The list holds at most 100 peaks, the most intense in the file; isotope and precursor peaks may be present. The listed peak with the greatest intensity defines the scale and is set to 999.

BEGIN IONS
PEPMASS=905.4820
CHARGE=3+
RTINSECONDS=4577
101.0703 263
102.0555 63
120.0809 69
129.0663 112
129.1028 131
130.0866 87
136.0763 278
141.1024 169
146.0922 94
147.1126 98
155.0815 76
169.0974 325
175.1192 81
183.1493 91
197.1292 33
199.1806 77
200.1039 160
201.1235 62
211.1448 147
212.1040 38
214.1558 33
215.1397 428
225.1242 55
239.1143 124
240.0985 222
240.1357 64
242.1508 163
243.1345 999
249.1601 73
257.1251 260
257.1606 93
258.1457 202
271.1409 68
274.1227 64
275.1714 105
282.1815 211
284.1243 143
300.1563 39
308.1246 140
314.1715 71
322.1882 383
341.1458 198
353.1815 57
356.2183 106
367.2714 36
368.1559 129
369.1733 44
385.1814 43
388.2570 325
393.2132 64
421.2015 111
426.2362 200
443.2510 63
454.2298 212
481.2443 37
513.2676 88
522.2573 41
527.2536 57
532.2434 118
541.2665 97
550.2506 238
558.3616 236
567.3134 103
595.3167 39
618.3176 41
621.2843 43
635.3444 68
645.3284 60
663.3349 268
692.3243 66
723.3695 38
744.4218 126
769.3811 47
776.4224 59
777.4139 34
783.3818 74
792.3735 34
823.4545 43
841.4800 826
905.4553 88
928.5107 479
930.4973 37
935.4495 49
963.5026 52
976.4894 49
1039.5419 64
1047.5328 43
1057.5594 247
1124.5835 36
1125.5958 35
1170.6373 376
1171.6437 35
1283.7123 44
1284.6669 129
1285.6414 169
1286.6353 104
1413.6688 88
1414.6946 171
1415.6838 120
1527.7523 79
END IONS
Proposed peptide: IEISGYIEAAQQQILESPGEGIIQK
ID confidence: 0.99
Elemental formula: C120H196N30O41
Precursor error: +2.5 ppm
Explained intensity: 64%
Bonds covered: 17 of 24
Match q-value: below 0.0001
Precursor neutral mass: 2713.424 Da
Peak labels: b2 = 243.1345 | y8 = 841.4800 | y9 = 928.5107 | a2 = 215.1397 | y11 = 1170.6373 | y3 = 388.2570 | Imm-Y = 136.0763 | b6 = 663.3349 | Imm-Q = 101.0703 | int. QQ = 257.1251 | y10 = 1057.5594 | y5 = 558.3616 | int. PGEGI = 454.2298 | y2-NH3 = 258.1457 | int. PGEG = 341.1458 | b13-NH3 = 1414.6946 | b12-H2O = 1285.6414 | int. QI = 242.1508 | int. AQ = 200.1039 | int. PGE = 284.1243 | int. SGY = 308.1246 | y1-H2O = 129.1028 | y7 = 744.4218 | b3 = 356.2183 | y2 = 275.1714 | b12-H2O isotope = 1286.6353 | int. PGEGII = 567.3134 | y1 = 147.1126 | y2-H2O = 257.1606 | y1-NH3 = 130.0866 | int. PG = 155.0815 | int. IEA = 314.1715 | int. AAQ = 271.1409 | a6 = 635.3444 | y10-H2O = 1039.5419 | Imm-E = 102.0555 | b4 = 443.2510 | int. IS = 201.1235 | b6-H2O = 645.3284 | b7 = 776.4224 | b2-H2O = 225.1242 | b9 = 976.4894 | y12 = 1283.7123 | int. QQQ = 385.1814 | b10 = 1047.5328 | int. EGI = 300.1563 | y11 isotope = 1171.6437 | int. QI-CO = 214.1558

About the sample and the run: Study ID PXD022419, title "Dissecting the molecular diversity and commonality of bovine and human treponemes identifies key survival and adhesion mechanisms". Sample conditions: material: cell pellet. The peptides result from digestion with trypsin. Spectra from Q Exactive.